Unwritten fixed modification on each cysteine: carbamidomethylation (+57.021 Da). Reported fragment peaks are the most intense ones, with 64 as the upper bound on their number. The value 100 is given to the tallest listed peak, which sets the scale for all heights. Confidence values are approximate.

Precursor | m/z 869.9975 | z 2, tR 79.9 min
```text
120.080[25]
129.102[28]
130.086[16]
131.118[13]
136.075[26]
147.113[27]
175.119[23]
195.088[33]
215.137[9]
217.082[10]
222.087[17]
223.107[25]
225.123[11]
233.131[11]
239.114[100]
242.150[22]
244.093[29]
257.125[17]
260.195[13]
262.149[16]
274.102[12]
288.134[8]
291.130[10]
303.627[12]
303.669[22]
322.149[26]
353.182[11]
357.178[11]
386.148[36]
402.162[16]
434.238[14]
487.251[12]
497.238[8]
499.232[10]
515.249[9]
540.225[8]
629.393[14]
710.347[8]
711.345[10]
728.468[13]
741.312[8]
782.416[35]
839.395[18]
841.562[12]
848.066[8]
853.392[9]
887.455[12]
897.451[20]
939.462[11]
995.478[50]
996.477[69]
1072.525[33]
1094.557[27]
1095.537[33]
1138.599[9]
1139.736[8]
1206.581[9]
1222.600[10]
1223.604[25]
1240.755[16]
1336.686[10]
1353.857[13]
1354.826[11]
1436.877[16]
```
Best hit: THM(+15.99)LTNAILVQQIIK
How sure: 99%
Not ruled out: none
PTMs: oxidation on M3
Elemental formula: C77H135N21O22S
Calculated monoisotopic mass: 1737.9811 Da
Precursor error: -0.4 ppm
Matched intensity: 29%
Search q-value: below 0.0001
Species: Homo sapiens
Observed mass: 1737.980 Da
What each peak is:
m/z 129.10: y1-H2O
m/z 130.09: y1-NH3
m/z 147.11: y1
m/z 239.11: b2
m/z 260.20: y2
m/z 322.15: b3-CH4SO
m/z 386.15: b3
m/z 499.23: b4
m/z 629.39: y5
m/z 728.47: y6
m/z 841.56: y7
m/z 1139.74: y10
m/z 1240.76: y11
m/z 1353.86: y12
m/z 1436.88: y13-CH4SO
Probable second peptide in the scan: ASDQLQVGVEFEASTR (2+, m/z 868.93): y1 175.12, b3 274.10, b4 402.16, y4 434.24, b5 515.25, y6 710.35, y9 995.48, y11 1222.60

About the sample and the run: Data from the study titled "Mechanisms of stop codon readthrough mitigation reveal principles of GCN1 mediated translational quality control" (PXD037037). The study covers Caenorhabditis elegans and Homo sapiens. Proteolysis: trypsin. Peptides were fragmented with HCD and the spectra were recorded on Q Exactive HF.